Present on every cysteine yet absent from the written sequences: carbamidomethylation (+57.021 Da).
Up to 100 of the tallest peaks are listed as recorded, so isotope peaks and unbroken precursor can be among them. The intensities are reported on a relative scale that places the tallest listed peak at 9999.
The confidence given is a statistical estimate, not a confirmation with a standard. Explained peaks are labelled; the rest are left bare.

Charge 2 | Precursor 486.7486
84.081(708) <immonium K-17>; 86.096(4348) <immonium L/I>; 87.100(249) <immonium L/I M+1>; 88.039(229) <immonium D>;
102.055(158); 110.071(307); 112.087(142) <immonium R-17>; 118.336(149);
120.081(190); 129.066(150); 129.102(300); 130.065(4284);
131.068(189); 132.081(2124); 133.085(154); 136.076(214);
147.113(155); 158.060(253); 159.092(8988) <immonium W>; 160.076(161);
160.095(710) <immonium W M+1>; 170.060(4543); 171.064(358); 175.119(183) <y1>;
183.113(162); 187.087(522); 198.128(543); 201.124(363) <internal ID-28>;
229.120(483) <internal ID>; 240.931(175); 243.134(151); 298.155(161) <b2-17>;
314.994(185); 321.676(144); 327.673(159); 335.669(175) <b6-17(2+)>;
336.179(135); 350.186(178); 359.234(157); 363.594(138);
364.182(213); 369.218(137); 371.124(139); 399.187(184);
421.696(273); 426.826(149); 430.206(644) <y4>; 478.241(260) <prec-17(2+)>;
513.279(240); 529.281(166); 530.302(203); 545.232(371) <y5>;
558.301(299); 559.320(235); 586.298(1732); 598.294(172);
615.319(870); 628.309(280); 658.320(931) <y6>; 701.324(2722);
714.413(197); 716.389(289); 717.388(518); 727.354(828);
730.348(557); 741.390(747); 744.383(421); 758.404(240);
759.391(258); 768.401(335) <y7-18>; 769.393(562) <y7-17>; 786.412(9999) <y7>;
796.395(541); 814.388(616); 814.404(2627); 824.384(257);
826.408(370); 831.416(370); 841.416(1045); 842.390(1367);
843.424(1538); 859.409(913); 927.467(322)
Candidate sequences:
1. WKIDGSE[-18.0106]R (about even, 45%)
2. WKIDGS[-18.0106]ER (less likely, 35%)
The peaks do not settle the modification site.

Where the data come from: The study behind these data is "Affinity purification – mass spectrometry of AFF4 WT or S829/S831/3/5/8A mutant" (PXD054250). Organism: Homo sapiens. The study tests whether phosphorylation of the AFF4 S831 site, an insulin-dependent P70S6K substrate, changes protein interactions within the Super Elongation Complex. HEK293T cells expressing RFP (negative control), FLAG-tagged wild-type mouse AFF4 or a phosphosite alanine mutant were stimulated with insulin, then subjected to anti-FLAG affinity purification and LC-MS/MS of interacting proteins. Experimental condition: strain: HEK293T; material: cells; treatment: insulin; dose: 100 nM; time: 30 min; extract: anti-FLAG immunoprecipitation. The proteins underwent trypsin digestion. Measurements were performed with Orbitrap Fusion Lumos as the instrument. Fragments with a clear isotope pattern were recalculated as singly charged ions.